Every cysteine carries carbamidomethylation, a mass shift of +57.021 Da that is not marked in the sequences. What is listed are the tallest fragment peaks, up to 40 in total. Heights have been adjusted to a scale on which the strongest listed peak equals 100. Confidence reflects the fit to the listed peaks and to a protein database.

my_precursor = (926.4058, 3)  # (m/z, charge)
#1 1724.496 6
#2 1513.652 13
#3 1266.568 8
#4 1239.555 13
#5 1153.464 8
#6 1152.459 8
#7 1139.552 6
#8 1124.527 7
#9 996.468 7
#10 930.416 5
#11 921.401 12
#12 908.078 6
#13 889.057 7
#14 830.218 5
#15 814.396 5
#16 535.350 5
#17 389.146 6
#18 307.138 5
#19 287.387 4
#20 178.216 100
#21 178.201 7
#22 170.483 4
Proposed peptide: K[+114.0429]GDEYDVCAICLDEYEDGDKLR
Confidence in the match: uncertain
Assignments:
#1 1724.496 6 <unknown>
#2 1513.652 13 <unknown>
#3 1266.568 8 <unknown>
#4 1239.555 13 <y10>
#5 1153.464 8 <b9 13C>
#6 1152.459 8 <b9>
#7 1139.552 6 <unknown>
#8 1124.527 7 <y9>
#9 996.468 7 <unknown>
#10 930.416 5 <unknown>
#11 921.401 12 <b7>
#12 908.078 6 <unknown>
#13 889.057 7 <unknown>
#14 830.218 5 <unknown>
#15 814.396 5 <y7-H2O>
#16 535.350 5 <unknown>
#17 389.146 6 <unknown>
#18 307.138 5 <unknown>
#19 287.387 4 <unknown>
#20 178.216 100 <unknown>
#21 178.201 7 <unknown>
#22 170.483 4 <unknown>

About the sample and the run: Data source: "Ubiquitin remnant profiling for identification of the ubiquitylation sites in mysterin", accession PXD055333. Sample organism: Homo sapiens. The sample: strain: HEK293T; material: cells; genotype: mysterin ATPase mutant (K2426A/K2775A) overexpression; extract: K-ε-GG ubiquitin remnant peptide enrichment. Digestion enzyme: trypsin. Which instrument and fragmentation? Orbitrap Fusion Lumos and HCD.